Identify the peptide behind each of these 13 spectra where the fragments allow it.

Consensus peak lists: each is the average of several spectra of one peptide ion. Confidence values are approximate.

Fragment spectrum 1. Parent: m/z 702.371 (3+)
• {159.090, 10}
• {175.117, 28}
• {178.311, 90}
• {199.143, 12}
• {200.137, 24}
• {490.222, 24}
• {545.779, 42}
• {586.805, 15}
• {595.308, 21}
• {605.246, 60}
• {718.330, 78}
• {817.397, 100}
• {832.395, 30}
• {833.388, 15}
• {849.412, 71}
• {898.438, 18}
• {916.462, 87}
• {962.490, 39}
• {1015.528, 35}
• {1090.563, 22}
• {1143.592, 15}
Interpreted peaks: 175.117 [y(1)]; 199.143 [internal-VV]; 490.222 [y(4)]; 545.779 [b(10)++]; 586.805 [b(11)-NH3++]; 595.308 [b(11)++]; 605.246 [y(5)]; 718.330 [y(6)]; 817.397 [y(7)]; 832.395 [b(8)-NH3]; 833.388 [b(8)-NH3 iso1]; 849.412 [b(8)]; 916.462 [y(8)]; 962.490 [b(9)]; 1015.528 [y(9)]; 1090.563 [b(10)]; 1143.592 [y(10)]
Assignment: QN(+0.98)HINLGAIQVVVLDEADR (tentative); else QNHIN(+0.98)LGAIQVVVLDEADR (tentative)

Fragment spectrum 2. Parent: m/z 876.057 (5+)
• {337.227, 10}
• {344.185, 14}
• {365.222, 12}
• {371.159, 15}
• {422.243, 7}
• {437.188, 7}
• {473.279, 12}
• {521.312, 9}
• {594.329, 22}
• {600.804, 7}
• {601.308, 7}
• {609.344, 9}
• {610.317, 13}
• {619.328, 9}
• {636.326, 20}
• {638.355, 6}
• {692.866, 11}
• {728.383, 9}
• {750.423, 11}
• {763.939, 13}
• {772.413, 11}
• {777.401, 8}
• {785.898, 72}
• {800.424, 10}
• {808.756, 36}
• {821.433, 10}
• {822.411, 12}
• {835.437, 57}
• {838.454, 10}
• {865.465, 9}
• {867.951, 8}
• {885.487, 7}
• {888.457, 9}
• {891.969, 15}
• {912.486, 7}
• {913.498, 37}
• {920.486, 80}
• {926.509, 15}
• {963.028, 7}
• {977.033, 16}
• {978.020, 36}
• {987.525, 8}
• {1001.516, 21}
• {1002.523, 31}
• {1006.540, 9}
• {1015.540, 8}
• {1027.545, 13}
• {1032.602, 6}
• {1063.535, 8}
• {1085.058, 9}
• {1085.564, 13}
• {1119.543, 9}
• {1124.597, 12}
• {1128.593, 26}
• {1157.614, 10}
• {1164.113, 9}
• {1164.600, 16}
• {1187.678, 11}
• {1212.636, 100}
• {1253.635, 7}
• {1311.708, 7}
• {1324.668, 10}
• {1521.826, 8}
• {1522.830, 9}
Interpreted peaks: 371.159 [internal-PASD]; 594.329 [y(10)++]; 600.804 [b(11)++]; 601.308 [b(11)++ iso1]; 609.344 [y(16)+++]; 610.317 [b(5)]; 636.326 [b(12)++]; 692.866 [b(13)++]; 728.383 [b(14)++]; 777.401 [b(15)-NH3++]; 785.898 [b(15)++]; 808.756 [y(22)+++]; 822.411 [b(7)]; 835.437 [b(16)++]; 865.465 [y(24)+++]; 891.969 [b(17)++]; 913.498 [y(16)++]; 920.486 [b(18)++]; 977.033 [b(19)++]; 978.020 [y(17)++]; 1027.545 [y(18)++]; 1063.535 [b(10)]; 1085.058 [y(19)++]; 1085.564 [y(19)++ iso1]; 1128.593 [y(20)++]; 1164.113 [y(21)++]; 1164.600 [y(21)++ iso1]; 1187.678 [y(10)]; 1212.636 [y(22)++]; 1253.635 [b(12)-H2O]
Assignment: Q(-17.03)RGWVPDGAIHAIADVLGIPASDVEGVATFYSQIFRQPVGR (good)

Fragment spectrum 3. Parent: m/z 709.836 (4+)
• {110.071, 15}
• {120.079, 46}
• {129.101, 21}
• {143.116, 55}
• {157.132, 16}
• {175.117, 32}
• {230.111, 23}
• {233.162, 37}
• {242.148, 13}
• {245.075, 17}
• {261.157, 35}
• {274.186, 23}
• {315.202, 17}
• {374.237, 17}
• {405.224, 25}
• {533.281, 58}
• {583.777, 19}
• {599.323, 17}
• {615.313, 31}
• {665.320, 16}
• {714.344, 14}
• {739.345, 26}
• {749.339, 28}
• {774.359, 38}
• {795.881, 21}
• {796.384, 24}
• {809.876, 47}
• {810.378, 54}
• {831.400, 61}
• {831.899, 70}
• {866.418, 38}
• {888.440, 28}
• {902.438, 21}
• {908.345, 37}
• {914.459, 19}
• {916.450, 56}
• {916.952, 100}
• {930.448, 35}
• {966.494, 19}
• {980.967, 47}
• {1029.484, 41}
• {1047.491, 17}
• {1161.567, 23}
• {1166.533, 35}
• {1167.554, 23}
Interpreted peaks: 110.071 [imm(H)]; 120.079 [imm(F)]; 175.117 [y(1)]; 230.111 [internal-TGA]; 242.148 [internal-GAL]; 583.777 [y(10)++]; 599.323 [y(5)]; 714.344 [y(6)]; 774.359 [y(13)++]; 809.876 [y(14)++]; 810.378 [y(14)++ iso1]; 866.418 [y(15)++]; 914.459 [y(8)]; 930.448 [y(17)++]; 980.967 [y(18)++]; 1029.484 [y(9)]; 1166.533 [y(10)]; 1167.554 [y(10) iso1]
Assignment: PM(+15.99)AVMC(+57.02)GITGALAAFYHDSLDVNNPR (tentative); else PMAVM(+15.99)C(+57.02)GITGALAAFYHDSLDVNNPR (speculative)

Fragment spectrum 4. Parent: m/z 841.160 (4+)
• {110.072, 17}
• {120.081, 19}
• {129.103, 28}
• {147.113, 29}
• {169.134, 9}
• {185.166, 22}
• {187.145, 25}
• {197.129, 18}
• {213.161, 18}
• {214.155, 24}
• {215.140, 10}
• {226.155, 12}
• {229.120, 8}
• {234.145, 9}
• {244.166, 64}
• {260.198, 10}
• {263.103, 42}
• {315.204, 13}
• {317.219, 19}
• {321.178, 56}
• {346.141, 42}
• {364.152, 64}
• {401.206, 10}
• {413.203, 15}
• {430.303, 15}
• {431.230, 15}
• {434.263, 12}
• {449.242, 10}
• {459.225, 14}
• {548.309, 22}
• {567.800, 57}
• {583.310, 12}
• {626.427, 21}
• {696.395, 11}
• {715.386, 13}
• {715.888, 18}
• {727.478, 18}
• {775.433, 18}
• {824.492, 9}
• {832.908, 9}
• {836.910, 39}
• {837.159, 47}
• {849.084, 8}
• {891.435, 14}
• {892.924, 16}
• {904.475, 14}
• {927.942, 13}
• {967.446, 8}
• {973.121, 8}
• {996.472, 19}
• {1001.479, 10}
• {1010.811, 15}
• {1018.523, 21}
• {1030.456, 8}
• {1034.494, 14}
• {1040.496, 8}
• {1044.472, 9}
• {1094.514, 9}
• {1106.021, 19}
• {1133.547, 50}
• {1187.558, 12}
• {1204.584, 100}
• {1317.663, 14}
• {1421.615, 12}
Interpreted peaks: 110.072 [imm(H)]; 120.081 [imm(F)]; 129.103 [y(1)-H2O]; 147.113 [y(1)]; 214.155 [a(2)]; 226.155 [y(2)-H2O]; 244.166 [y(2)]; 315.204 [y(3)]; 567.800 [y(10)++]; 836.910 [p-NH3++++]; 837.159 [p-NH3++++ iso1]; 927.942 [y(17)++]; 996.472 [y(18)++]; 1030.456 [b(9)-NH3]; 1106.021 [b(20)-NH3++]
Assignment: QIDGEFKDNPLLHAGHNEPDYRDNASIAPK (tentative)

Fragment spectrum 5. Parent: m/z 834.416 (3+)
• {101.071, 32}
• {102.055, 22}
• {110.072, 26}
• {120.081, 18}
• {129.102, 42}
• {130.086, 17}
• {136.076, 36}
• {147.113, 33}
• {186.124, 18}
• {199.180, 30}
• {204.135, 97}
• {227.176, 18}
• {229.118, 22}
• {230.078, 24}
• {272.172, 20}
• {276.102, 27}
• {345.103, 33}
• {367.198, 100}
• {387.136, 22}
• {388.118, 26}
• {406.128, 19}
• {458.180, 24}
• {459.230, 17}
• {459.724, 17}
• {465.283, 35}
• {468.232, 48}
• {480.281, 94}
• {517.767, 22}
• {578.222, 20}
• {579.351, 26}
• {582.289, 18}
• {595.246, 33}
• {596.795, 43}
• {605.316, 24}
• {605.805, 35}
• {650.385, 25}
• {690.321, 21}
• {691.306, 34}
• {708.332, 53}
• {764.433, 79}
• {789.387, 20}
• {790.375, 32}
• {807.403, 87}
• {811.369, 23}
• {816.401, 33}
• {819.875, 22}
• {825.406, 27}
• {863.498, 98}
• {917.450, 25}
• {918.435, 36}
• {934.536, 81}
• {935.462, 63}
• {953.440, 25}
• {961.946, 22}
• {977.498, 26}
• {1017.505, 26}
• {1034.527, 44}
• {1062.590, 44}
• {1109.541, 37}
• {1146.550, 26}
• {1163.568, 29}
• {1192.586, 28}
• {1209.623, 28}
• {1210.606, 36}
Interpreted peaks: 101.071 [a(1)]; 102.055 [imm(E)]; 110.072 [imm(H)]; 129.102 [y(1)-H2O]; 130.086 [y(1)-NH3]; 136.076 [imm(Y)]; 147.113 [y(1)]; 186.124 [y(2)-H2O]; 204.135 [y(2)]; 229.118 [internal-VE]; 276.102 [internal-M(+15.99)Q]; 367.198 [y(3)]; 388.118 [internal-EEM(+15.99)-H2O]; 406.128 [internal-EEM(+15.99)]; 459.230 [b(8)-H2O++]; 459.724 [b(8)-NH3++]; 468.232 [b(8)++]; 480.281 [y(4)]; 517.767 [b(9)++]; 578.222 [b(5)-NH3]; 579.351 [y(5)]; 582.289 [b(10)++]; 595.246 [b(5)]; 605.316 [y(11)++]; 650.385 [y(6)]; 690.321 [b(6)-H2O]; 691.306 [b(6)-NH3]; 708.332 [b(6)]; 764.433 [y(7)]; 789.387 [b(7)-H2O]; 790.375 [b(7)-NH3]; 807.403 [b(7)]; 811.369 [b(14)-NH3++]; 819.875 [b(14)++]; 863.498 [y(8)]; 917.450 [b(8)-H2O]; 918.435 [b(8)-NH3]; 934.536 [y(9)]; 935.462 [b(8)]; 953.440 [b(17)-NH3++]; 961.946 [b(17)++]; 1017.505 [b(9)-NH3]; 1034.527 [b(9)]; 1062.590 [y(10)]; 1146.550 [b(10)-NH3]; 1163.568 [b(10)]; 1209.623 [y(11)]; 1210.606 [y(11) iso1]
Assignment: QEEHAIVQVEEM(+15.99)QAVNAVLYGK (firm)

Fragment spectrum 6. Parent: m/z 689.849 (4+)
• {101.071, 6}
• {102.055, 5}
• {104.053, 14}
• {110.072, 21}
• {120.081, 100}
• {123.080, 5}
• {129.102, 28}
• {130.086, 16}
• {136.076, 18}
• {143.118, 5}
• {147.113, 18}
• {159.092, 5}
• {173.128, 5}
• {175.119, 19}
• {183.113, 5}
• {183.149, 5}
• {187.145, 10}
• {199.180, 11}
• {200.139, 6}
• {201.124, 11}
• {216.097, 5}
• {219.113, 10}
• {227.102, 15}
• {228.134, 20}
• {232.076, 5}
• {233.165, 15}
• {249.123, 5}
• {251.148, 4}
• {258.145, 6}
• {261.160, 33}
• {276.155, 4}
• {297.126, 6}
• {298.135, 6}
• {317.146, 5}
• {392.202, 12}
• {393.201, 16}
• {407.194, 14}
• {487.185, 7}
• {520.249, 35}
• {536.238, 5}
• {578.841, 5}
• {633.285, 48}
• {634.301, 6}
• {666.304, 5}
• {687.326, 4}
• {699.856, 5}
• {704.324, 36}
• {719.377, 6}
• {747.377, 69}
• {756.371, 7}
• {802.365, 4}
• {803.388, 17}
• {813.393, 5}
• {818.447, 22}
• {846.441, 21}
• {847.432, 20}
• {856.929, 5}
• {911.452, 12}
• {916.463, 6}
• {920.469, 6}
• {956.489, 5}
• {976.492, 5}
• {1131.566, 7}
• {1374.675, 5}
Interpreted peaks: 101.071 [imm(Q)]; 102.055 [imm(E)]; 104.053 [imm(M)]; 110.072 [imm(H)]; 120.081 [imm(F)]; 129.102 [y(1)-H2O]; 130.086 [y(1)-NH3]; 136.076 [imm(Y)]; 147.113 [y(1)]; 173.128 [internal-LS-CO]; 183.113 [internal-LS-H2O]; 201.124 [internal-LS]; 216.097 [internal-SQ]; 227.102 [internal-PE]; 251.148 [internal-HL]; 258.145 [y(2)-H2O]; 276.155 [y(2)]; 298.135 [internal-APE]; 317.146 [y(5)++]; 393.201 [y(7)-H2O++]; 407.194 [y(3)]; 487.185 [internal-PEME]; 520.249 [b(4)]; 536.238 [y(4)]; 633.285 [y(5)]; 704.324 [y(6)]; 756.371 [y(13)-NH3++]; 803.388 [y(7)]; 813.393 [b(13)++]; 847.432 [b(7)]; 856.929 [b(14)++]; 916.463 [y(8)]; 976.492 [b(8)-H2O]; 1131.566 [y(10)]
Assignment: RAYELN(+0.98)VFSFFHLSQLVAPEMEK (firm)

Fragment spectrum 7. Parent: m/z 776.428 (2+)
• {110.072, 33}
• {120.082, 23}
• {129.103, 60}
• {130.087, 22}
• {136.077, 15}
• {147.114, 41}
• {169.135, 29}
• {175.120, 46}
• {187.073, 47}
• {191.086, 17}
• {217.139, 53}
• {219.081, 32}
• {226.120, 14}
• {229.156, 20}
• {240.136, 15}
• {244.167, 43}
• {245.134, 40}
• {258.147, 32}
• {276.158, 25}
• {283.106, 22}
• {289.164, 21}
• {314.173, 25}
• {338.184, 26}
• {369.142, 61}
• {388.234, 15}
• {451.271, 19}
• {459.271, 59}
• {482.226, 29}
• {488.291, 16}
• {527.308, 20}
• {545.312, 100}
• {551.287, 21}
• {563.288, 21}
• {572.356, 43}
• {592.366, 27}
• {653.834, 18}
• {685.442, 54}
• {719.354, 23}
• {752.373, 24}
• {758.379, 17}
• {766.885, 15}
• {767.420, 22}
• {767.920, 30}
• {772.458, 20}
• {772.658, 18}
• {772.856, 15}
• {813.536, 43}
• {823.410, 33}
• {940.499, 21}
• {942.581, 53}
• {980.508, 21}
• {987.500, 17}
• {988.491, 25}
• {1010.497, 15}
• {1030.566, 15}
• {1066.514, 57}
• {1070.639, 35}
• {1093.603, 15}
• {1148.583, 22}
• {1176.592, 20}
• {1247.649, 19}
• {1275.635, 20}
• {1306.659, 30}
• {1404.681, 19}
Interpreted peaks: 175.120 [y(1)]; 289.164 [y(2)]; 369.142 [b(4)]; 388.234 [y(3)]; 459.271 [y(4)]; 482.226 [b(5)]; 527.308 [y(9)-NH3++]; 572.356 [y(5)]; 592.366 [y(10)++]; 685.442 [y(6)]; 767.920 [p-NH3++]; 813.536 [y(7)]; 942.581 [y(8)]; 980.508 [b(9)]; 1070.639 [y(9)]; 1093.603 [b(10)]
Assignment: Q(-17.03)AGELQEKLIAVNR (firm)

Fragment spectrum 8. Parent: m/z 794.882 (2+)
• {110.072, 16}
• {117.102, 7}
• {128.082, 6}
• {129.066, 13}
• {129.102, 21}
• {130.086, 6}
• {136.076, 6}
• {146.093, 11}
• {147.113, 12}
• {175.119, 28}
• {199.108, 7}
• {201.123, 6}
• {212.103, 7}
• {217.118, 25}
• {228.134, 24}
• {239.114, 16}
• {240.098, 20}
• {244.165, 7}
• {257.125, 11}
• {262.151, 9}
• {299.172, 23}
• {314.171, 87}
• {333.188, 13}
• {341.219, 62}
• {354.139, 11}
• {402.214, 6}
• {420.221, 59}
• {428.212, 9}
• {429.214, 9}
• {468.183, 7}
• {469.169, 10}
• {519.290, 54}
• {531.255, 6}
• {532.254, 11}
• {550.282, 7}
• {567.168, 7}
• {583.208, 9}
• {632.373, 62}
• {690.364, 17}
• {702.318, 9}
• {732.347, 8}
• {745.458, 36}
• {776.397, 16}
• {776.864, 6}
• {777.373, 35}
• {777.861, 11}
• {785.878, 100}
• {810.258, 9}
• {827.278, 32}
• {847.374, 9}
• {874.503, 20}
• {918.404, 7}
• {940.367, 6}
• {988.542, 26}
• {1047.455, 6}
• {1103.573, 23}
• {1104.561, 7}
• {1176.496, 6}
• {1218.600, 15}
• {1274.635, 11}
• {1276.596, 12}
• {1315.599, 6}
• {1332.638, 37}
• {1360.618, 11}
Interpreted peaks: 175.119 [y(1)]; 239.114 [b(2)-H2O]; 240.098 [b(2)-NH3]; 257.125 [b(2)]; 262.151 [y(2)]; 333.188 [y(3)]; 354.139 [b(3)-NH3]; 402.214 [y(4)-H2O]; 420.221 [y(4)]; 468.183 [b(4)-H2O]; 469.169 [b(4)-NH3]; 519.290 [y(5)]; 583.208 [b(5)-H2O]; 632.373 [y(6)]; 745.458 [y(7)]; 785.878 [p-H2O++]; 827.278 [b(7)-NH3]; 874.503 [y(8)]; 940.367 [b(8)-NH3]; 988.542 [y(9)]; 1103.573 [y(10)]; 1104.561 [y(10) iso1]; 1218.600 [y(11)]; 1332.638 [y(12)]
Assignment: QQNDDNEIIVSASR (firm)

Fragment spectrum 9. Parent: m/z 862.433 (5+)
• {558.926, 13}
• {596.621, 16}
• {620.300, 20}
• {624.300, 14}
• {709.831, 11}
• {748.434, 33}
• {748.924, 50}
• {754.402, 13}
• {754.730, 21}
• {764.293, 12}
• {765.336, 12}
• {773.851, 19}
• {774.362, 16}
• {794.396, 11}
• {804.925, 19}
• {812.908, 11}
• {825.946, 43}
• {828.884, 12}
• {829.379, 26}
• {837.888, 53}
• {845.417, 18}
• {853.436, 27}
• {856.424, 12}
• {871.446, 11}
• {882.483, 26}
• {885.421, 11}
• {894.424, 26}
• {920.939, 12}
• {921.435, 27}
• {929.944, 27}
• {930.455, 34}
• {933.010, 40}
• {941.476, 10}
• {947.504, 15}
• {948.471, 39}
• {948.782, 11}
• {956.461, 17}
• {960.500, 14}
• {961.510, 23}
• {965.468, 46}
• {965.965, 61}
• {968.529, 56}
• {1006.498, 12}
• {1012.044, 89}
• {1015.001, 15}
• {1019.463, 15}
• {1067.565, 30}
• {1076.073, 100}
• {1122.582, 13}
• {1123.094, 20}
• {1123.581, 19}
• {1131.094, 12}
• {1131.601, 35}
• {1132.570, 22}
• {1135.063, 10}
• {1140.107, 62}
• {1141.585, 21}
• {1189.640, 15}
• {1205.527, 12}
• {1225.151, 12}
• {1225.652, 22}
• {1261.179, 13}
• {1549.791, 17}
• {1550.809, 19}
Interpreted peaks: 558.926 [b(15)+++]; 596.621 [b(16)+++]; 620.300 [b(17)+++]; 765.336 [b(14)-NH3++]; 773.851 [b(14)++]; 774.362 [b(14)++ iso1]; 825.946 [y(13)++]; 828.884 [b(15)-H2O++]; 829.379 [b(15)-NH3++]; 837.888 [b(15)++]; 882.483 [y(14)++]; 885.421 [b(16)-H2O++]; 894.424 [b(16)++]; 920.939 [b(17)-H2O++]; 921.435 [b(17)-NH3++]; 929.944 [b(17)++]; 930.455 [b(17)++ iso1]; 933.010 [y(15)++]; 956.461 [b(18)-H2O++]; 965.468 [b(18)++]; 965.965 [b(18)++ iso1]; 968.529 [y(16)++]; 1006.498 [b(19)-NH3++]; 1012.044 [y(17)++]; 1015.001 [b(19)++]; 1067.565 [y(18)-NH3++]; 1076.073 [y(18)++]; 1225.652 [y(21)++]; 1261.179 [y(22)++]
Assignment: QYHPDKFASGSQAEQLAAVQ(+0.98)QSATINQAWQTLRHPLMR (tentative); else Q(+0.98)YHPDKFASGSQAEQLAAVQQSATINQAWQTLRHPLMR (speculative); else QYHPDKFASGSQAEQLAAVQQ(+0.98)SATINQAWQTLRHPLMR (speculative); else QYHPDKFASGSQ(+0.98)AEQLAAVQQSATINQAWQTLRHPLMR (speculative)

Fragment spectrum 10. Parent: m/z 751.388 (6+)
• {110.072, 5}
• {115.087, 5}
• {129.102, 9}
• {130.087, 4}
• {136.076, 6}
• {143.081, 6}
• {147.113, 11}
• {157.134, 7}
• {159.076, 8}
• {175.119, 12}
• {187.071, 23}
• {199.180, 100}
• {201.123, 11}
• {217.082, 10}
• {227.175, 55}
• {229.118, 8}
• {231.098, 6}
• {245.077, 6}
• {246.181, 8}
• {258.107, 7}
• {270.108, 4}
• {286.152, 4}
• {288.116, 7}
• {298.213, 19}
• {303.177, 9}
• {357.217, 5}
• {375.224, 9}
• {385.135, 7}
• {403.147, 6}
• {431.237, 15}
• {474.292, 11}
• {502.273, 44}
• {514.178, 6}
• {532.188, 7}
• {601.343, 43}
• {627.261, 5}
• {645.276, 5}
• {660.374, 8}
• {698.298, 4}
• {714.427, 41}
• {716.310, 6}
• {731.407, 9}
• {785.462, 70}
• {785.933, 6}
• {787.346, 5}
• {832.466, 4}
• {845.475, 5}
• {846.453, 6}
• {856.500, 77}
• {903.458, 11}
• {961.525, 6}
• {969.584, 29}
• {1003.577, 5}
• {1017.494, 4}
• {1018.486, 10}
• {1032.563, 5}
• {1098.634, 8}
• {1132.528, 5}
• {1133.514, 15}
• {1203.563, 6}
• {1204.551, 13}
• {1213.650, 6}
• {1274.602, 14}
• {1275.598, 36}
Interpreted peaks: 136.076 [imm(Y)]; 175.119 [y(1)]; 270.108 [internal-GET-H2O]; 286.152 [y(2)-NH3]; 288.116 [internal-GET]; 303.177 [y(2)]; 403.147 [internal-GETD]; 431.237 [y(3)]; 502.273 [y(4)]; 601.343 [y(5)]; 714.427 [y(6)]; 785.462 [y(7)]; 856.500 [y(8)]; 969.584 [y(9)]; 1098.634 [y(10)]; 1213.650 [y(11)]
Assignment: Q(-17.03)YAQALRNQLTTQQLINGVAGTDFM(+15.99)LKGETDELAALVAQQR (good)

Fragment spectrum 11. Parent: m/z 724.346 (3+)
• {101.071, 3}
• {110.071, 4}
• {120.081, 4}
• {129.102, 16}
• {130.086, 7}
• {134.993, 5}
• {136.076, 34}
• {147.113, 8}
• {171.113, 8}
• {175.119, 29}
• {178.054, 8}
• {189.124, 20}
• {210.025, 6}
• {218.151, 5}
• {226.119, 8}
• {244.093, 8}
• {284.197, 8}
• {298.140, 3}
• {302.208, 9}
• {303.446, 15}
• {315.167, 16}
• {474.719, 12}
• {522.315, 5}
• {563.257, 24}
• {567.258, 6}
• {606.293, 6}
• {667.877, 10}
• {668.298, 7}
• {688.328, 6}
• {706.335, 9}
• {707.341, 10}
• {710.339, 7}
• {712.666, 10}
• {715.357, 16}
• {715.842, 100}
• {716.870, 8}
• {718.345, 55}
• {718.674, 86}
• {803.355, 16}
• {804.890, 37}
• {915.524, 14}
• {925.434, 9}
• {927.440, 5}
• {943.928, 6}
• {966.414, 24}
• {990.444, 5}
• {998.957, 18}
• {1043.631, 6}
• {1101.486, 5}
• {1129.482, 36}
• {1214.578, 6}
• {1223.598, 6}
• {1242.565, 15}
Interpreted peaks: 101.071 [a(1)]; 136.076 [imm(Y)]; 171.113 [internal-LG]; 175.119 [y(1)]; 474.719 [b(7)++]; 563.257 [b(4)]; 567.258 [y(5)]; 668.298 [y(6)]; 718.345 [p-H2O+++]; 718.674 [p-NH3+++]; 804.890 [y(15)++]; 925.434 [y(9)]; 943.928 [y(17)++]; 990.444 [b(18)-NH3++]; 998.957 [b(18)++]; 1223.598 [y(12)]
Assignment: QRYDNRDGQLGSLTGGYDR (good)

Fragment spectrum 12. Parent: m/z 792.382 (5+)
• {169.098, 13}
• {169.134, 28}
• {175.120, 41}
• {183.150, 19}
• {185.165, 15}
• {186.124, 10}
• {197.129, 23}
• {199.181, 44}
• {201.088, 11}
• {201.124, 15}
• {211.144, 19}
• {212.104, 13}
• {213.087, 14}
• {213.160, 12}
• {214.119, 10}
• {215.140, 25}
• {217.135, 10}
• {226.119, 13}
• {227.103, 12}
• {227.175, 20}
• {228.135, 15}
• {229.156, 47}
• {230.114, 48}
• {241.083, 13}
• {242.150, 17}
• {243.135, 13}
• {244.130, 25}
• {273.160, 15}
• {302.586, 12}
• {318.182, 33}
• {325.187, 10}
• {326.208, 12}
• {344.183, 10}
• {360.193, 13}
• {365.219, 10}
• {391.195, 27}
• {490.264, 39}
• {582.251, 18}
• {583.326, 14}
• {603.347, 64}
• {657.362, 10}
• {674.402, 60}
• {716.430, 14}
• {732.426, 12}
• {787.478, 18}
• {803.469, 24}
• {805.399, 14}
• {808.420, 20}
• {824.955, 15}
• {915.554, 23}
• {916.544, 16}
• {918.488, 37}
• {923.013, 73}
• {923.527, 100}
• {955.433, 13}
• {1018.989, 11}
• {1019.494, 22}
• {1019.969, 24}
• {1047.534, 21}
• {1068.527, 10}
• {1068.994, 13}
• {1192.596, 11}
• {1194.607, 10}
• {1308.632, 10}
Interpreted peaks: 175.120 [y(1)]; 242.150 [internal-ALG]; 318.182 [internal-VAF]; 391.195 [y(3)]; 490.264 [y(4)]; 603.347 [y(5)]; 716.430 [y(6)]; 803.469 [y(7)]; 918.488 [y(8)]; 955.433 [y(16)-NH3++]; 1047.534 [y(9)]; 1194.607 [y(10)]; 1308.632 [y(11)]
Assignment: PSTDLGELALGQNMRVAFMPWN(+0.98)GYNFEDSILVSER (fair); else PSTDLGELALGQN(+0.98)MRVAFMPWNGYNFEDSILVSER (speculative)

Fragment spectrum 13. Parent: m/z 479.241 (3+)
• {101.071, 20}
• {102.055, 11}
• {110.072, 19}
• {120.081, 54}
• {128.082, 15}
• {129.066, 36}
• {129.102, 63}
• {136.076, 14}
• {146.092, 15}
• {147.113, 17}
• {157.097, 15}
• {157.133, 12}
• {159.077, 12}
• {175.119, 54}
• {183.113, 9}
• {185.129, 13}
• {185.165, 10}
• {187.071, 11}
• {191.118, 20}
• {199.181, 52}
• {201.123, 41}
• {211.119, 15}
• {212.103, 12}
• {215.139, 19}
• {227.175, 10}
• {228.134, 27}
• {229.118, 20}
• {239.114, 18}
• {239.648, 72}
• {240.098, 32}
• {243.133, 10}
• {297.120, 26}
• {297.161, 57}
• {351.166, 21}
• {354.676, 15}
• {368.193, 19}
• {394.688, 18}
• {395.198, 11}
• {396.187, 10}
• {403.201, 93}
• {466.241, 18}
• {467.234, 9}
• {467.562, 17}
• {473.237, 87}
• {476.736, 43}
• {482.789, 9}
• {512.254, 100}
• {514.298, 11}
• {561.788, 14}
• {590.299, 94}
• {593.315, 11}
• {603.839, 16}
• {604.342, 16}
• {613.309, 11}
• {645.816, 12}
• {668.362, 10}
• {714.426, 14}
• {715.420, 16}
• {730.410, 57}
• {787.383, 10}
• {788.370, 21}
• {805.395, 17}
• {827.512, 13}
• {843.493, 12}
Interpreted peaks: 101.071 [a(1)]; 120.081 [imm(F)]; 129.102 [internal-GV-CO]; 157.097 [internal-GV]; 175.119 [y(1)]; 228.134 [internal-GVA]; 239.114 [b(2)-H2O]; 239.648 [y(3)++]; 240.098 [b(2)-NH3]; 297.120 [b(3)-NH3]; 297.161 [y(4)++]; 354.676 [y(5)++]; 394.688 [y(6)-NH3++]; 396.187 [b(4)-NH3]; 403.201 [y(6)++]; 466.241 [b(5)-H2O]; 473.237 [p-H2O+++]; 476.736 [y(7)++]; 512.254 [y(8)++]; 561.788 [y(9)++]; 590.299 [y(10)++]; 593.315 [y(4)]; 613.309 [b(6)-H2O]; 645.816 [y(11)-NH3++]; 787.383 [y(6)-H2O]; 788.370 [y(6)-NH3]; 805.395 [y(6)]
Assignment: QQGVAFPN(+0.98)DFRR (firm)

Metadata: Species sampled: Escherichia coli. Fragmentation technique: HCD.